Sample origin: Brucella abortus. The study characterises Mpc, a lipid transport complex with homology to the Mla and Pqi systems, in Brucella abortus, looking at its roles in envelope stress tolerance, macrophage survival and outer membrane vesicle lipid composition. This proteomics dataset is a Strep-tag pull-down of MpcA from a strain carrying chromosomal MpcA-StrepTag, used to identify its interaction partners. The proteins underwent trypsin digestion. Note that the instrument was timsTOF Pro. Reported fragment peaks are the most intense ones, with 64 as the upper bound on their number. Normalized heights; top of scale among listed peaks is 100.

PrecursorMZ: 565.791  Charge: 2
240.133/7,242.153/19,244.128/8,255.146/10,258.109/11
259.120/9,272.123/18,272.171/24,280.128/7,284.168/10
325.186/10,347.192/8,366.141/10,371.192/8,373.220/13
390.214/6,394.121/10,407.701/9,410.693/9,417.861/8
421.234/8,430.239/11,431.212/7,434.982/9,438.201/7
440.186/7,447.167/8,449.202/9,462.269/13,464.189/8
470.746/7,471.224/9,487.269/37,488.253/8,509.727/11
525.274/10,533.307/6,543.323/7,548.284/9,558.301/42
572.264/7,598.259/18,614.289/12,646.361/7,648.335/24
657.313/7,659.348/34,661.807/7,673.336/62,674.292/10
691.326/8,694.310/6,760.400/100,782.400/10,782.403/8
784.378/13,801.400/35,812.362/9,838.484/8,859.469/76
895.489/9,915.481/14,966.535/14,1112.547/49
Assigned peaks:
m/z 244.128: a3
m/z 272.123: b3
m/z 371.192: b4
m/z 390.214: y3
m/z 421.234: y8-H2O^2
m/z 430.239: y8^2
m/z 487.269: y4
m/z 558.301: y5
m/z 659.348: y6
m/z 760.400: y7
m/z 859.469: y8
Candidate: DGVVTTAPGWK
Probability correct: 90%
Molecular formula: C51H79N13O16
Explained intensity: 35%
Backbone bonds with an ion: 6 of 10
Protein: 3-methylmercaptopropionyl-CoA dehydrogenase (BruAb1_0435, Q57EV3)
Protein positions: 67-77
Organism: Brucella abortus
Order not fixed by the main ion series: D1-V3, G9-K11